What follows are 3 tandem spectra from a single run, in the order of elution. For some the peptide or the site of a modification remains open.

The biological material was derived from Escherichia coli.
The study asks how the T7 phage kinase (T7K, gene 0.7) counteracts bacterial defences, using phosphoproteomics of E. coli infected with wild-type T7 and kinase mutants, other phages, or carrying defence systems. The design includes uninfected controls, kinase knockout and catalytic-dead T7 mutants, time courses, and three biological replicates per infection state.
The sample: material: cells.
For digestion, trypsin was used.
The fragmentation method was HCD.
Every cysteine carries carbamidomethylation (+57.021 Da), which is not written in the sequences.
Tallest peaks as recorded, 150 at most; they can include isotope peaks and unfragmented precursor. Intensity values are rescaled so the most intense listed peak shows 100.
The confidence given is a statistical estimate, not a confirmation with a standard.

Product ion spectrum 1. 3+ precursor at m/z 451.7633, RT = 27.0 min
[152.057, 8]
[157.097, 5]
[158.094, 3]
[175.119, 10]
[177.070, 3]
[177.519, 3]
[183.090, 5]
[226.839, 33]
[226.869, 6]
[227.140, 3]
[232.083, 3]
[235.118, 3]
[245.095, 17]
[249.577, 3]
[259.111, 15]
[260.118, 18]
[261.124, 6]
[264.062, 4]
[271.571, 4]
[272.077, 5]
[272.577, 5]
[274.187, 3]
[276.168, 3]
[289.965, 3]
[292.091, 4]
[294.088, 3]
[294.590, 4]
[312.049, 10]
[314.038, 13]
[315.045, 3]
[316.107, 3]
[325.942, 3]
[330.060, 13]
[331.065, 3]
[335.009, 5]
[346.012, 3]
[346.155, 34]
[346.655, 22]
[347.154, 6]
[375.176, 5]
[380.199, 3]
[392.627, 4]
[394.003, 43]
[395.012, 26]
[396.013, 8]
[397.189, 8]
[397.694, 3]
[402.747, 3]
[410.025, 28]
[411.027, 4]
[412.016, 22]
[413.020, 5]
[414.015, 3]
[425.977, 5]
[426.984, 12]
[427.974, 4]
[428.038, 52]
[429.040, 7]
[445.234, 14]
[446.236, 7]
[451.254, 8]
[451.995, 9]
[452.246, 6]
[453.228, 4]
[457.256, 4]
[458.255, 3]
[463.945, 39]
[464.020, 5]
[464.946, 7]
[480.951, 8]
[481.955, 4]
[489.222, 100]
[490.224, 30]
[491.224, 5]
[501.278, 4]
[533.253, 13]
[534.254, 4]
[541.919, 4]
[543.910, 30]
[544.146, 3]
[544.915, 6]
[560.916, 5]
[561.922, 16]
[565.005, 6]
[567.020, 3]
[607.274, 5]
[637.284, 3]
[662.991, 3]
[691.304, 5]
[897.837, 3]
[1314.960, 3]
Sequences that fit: no confident match

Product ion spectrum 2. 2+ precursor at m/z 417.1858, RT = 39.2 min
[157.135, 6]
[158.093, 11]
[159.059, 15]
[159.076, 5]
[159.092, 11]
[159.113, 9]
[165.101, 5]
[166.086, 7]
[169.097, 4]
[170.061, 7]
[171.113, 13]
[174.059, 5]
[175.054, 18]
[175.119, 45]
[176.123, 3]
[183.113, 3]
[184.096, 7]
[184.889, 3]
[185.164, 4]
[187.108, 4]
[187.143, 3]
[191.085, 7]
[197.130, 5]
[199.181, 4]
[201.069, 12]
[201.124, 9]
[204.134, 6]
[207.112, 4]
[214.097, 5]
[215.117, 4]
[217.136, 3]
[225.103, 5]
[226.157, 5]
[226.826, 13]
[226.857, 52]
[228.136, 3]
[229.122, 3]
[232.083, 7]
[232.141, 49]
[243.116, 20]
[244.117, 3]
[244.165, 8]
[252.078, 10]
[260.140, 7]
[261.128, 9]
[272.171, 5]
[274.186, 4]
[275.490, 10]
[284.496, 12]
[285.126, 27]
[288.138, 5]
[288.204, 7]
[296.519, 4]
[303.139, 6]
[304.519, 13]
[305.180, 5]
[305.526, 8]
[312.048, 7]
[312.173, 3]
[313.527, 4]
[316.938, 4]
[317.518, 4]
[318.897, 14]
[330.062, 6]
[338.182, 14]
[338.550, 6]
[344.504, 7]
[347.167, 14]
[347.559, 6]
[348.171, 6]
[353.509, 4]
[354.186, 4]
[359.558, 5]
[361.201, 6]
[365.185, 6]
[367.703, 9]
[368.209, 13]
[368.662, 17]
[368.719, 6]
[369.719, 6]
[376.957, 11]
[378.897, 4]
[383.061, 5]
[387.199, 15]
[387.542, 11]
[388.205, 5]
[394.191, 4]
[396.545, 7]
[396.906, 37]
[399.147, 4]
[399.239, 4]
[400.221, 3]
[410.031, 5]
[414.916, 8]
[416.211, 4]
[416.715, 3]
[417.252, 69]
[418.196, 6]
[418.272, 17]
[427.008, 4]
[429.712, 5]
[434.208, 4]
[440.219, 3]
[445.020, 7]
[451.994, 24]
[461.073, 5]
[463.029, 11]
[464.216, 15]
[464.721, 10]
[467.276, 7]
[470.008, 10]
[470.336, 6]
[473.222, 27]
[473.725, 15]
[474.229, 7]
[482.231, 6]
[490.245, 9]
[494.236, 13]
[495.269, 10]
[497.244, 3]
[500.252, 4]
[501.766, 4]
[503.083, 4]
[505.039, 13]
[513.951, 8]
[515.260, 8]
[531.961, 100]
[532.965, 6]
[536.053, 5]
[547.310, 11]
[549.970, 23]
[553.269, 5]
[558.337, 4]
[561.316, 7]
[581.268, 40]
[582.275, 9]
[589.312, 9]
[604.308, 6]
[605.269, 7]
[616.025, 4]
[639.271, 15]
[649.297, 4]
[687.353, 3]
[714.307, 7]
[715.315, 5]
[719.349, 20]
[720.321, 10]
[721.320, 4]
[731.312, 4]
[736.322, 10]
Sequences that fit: no confident match

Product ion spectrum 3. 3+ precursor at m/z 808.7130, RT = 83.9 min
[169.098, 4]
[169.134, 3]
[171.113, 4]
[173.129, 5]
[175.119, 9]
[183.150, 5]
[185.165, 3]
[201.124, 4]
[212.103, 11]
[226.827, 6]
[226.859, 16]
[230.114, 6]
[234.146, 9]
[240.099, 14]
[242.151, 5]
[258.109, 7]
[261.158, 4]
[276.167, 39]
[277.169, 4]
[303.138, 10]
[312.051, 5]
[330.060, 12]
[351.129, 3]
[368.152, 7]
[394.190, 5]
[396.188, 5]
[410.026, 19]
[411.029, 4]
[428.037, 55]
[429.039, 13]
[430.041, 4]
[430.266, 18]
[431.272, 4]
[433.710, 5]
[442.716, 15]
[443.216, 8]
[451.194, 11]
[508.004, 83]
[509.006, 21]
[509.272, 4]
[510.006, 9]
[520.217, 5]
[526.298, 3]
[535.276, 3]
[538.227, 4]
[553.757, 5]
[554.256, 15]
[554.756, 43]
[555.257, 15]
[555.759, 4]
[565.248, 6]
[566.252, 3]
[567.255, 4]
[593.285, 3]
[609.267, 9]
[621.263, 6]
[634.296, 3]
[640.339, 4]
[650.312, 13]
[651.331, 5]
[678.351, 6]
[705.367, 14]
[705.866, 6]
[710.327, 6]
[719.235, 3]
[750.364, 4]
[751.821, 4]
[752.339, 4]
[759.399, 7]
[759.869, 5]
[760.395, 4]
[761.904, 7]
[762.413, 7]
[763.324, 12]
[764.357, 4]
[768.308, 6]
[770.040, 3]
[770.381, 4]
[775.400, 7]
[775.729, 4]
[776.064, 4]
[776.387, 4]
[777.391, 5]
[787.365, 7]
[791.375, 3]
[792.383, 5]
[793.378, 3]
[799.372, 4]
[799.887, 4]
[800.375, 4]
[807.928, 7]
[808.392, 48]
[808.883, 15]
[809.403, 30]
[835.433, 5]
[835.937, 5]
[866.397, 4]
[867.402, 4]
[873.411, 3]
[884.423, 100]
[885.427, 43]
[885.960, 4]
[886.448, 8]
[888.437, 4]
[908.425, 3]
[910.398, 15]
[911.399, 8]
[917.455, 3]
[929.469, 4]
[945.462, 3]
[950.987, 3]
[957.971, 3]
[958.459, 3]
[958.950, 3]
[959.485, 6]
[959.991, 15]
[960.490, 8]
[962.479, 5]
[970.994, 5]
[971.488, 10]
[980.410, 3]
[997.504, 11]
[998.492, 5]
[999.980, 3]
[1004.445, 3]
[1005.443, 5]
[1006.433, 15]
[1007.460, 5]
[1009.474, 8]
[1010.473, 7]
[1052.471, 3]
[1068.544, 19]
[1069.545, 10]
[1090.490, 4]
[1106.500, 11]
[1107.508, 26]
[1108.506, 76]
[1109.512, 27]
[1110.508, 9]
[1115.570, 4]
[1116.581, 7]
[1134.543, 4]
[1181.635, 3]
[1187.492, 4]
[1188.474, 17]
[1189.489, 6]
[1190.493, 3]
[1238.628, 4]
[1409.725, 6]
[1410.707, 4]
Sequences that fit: {"EQQT[Phospho]STFLGNGIAIPHGTTDTR": "70%", "EQQTS[Phospho]TFLGNGIAIPHGTTDTR": "25%"}
These differ only in where the modification sits.
Peaks accounted for, taking the likeliest candidate: 884.423 y8, 885.427 y8 M+1, 276.167 y2, 1068.544 y10, 442.716 y8 2+, 240.099 b2-H2O, 705.367 y14 2+, 650.312 y6, 997.504 y9, 1069.545 y10 M+1, 971.488 y19-H3PO4 2+ M+1, 175.119 y1, 609.267 internal-PHGTTD, 443.216 y8 2+ M+1, 761.904 y15 2+, 787.365 y7, 762.413 y15 2+ M+1, 368.152 b3-H2O, 258.109 b2, 705.866 y14 2+ M+1, 1409.725 y14, 230.114 a2, 433.710 y8-H2O 2+, 835.433 y16 2+, 394.190 y7 2+, 835.937 y16 2+ M+1, 970.994 y19-H3PO4 2+, 242.151 internal-GIA, 885.960 y17 2+, 929.469 y18 2+, 277.169 y2 M+1, 1181.635 y11, 593.285 y5